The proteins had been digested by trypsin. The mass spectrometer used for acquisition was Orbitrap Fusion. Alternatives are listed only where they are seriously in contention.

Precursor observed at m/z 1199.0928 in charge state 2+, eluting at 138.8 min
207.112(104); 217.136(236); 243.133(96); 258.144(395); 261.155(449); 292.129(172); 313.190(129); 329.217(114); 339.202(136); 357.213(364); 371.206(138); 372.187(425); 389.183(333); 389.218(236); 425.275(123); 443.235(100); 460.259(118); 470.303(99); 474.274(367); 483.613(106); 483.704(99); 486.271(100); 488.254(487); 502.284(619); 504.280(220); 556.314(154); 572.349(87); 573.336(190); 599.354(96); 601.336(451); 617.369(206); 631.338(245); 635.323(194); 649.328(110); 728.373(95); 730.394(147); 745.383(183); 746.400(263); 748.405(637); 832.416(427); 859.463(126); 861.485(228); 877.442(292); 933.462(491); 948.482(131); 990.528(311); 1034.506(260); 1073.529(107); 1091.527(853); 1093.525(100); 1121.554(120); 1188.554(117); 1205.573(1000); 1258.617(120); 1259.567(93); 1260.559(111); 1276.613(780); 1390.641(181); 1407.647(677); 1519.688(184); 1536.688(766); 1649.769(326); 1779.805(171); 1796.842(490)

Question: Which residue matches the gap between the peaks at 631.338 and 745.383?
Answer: Difference 114.045, in line with asparagine (N) (residue mass 114.043).

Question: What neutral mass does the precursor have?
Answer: Neutral mass = 2 × (m/z − 1.00728) = 2396.171 Da.

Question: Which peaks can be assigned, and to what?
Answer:
261.155 y2+ +NK
389.218 y3+ +Q
631.338 y5+ +EI
745.383 y6+ +N
832.416 y7+ +S
933.462 y8+ +T
1034.506 y9+ +T
1091.527 y10+ +G
1205.573 y11+ +N
1276.613 y12+ +A
1407.647 y13+ +M
1536.688 y14+ +E
1649.769 y15+ +L
1796.842 y16+ +F
389.183 b4+
601.336 b6+ +LV
748.405 b7+ +F
861.485 b8+ +L
990.528 b9+ +E
372.187 y3-NH3+
1073.529 y10-H2O+
1188.554 y11-NH3+
1259.567 y12-NH3+
1779.805 y16-NH3+
730.394 b7-H2O+
217.136 a2+
243.133 LE internal
258.144 ISG internal
357.213 SGLV internal

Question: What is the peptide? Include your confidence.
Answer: MISGLVFLEMANGTTSNEIQNK
Confidence: 98%
Other possibilities: nothing close

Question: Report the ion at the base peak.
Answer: m/z: 1205.573 | Ion: y11+ | Description: the last 11 residues (NGTTSNEIQNK), charge 1+

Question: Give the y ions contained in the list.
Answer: y2, y3, y5, y6, y7, y8, y9, y10, y11, y12, y13, y14, y15 and y16.

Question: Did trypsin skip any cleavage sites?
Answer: No missed cleavages.

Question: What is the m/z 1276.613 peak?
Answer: At m/z 1276.613 the ion is y12+, which denotes the last 12 residues (ANGTTSNEIQNK), charge 1+.